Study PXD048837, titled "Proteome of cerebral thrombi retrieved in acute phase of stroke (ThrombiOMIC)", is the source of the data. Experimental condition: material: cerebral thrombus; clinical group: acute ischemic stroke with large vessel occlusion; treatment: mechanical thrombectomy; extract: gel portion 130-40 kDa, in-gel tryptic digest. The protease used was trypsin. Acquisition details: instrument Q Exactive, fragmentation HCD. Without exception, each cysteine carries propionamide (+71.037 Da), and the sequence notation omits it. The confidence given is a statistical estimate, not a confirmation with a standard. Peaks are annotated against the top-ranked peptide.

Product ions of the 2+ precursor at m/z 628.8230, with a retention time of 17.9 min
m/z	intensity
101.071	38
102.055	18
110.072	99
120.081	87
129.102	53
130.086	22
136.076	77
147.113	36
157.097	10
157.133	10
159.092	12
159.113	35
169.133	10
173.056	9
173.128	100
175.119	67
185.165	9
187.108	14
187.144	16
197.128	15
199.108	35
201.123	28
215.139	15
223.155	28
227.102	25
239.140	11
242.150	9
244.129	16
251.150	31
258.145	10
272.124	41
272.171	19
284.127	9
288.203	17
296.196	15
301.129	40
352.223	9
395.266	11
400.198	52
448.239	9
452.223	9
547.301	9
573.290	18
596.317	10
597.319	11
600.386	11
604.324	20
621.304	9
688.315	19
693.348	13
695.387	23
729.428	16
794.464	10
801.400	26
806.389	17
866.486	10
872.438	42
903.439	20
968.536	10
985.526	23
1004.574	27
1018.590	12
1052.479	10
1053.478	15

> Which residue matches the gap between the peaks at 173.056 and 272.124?
The gap equals 99.068 and corresponds to valine (V), which has a residue mass of 99.068.

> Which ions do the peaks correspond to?
y(1) (175.119), y(4) (573.290), y(5) (688.315), y(6) (801.400), y(7) (872.438), y(8) (985.526), b(2) (173.056), b(3) (272.124), a(3) (244.129), H immonium (110.072), F immonium (120.081)

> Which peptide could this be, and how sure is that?
DGVLALDNFHR (confidence 99%)

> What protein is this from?
Protein unc-13 homolog D (UNC13D, Q70J99), residues 577 to 587.

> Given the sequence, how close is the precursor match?
Error in ppm: +0.4 (calculated m/z 628.8227).

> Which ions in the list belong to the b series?
b2 and b3.

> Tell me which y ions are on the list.
y1, y4, y5, y6, y7 and y8.